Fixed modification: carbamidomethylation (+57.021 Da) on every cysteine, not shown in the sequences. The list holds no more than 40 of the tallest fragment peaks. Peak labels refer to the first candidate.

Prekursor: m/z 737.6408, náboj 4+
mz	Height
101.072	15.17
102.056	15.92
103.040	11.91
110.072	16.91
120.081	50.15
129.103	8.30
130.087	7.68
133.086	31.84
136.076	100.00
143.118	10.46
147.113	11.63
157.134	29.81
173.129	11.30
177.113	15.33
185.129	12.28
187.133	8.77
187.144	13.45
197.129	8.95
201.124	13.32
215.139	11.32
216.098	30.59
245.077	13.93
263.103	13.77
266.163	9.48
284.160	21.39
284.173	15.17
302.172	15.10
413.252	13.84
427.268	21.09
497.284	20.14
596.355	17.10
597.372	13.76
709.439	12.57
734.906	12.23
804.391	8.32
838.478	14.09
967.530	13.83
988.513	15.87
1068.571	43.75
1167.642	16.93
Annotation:
* 147.113 = y1
* 284.173 = y2
* 497.284 = y4
* 596.355 = y5
* 709.439 = y6
* 838.478 = y7
* 967.530 = y8
* 1068.571 = y9
* 1167.642 = y10
* 734.906 = y13^2+
* 185.129 = b2
* 427.268 = b3
* 597.372 = b5
* 988.513 = b8
* 129.103 = y1-H2O
* 130.087 = y1-NH3
* 266.163 = y2-H2O
* 157.134 = a2
* 173.129 = int SL-CO
* 187.144 = int IT-CO
* 197.129 = int IT-H2O
* 201.124 = int SL
* 215.139 = int IT
* 216.098 = int SQ
* 245.077 = int DE
* 263.103 = int FD
* 284.160 = int ITS-H2O
* 302.172 = int ITS
* 413.252 = int LK[GG]G
* 101.072 = imm. Q
* 102.056 = imm. E
* 110.072 = imm. H
* 120.081 = imm. F
* 136.076 = imm. Y
Top hit: ALK[GG]GIFDEYSQITSLVTEEIVNVHK
Assignment confidence: near certain
Next best: none in contention
Calculated monoisotopic mass: 2946.5339 Da
Error: +0.1 ppm
Share of listed intensity explained: 88%
Bond coverage: 14 of 24
Neutral mass: 2946.534 Da

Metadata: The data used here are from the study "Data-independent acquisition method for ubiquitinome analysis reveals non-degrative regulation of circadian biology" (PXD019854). Material from Homo sapiens was analysed. The sample: strain: U2OS; material: cells; treatment: MG132 (proteasome inhibitor); dose: 10 µM; time: 4 h; medium: DMEM with 10% fetal bovine serum; extract: diGly (K-ε-GG) antibody enrichment; fraction: pool P2. Digestion: trypsin. The instrument in this experiment was Q Exactive; ions were fragmented by HCD.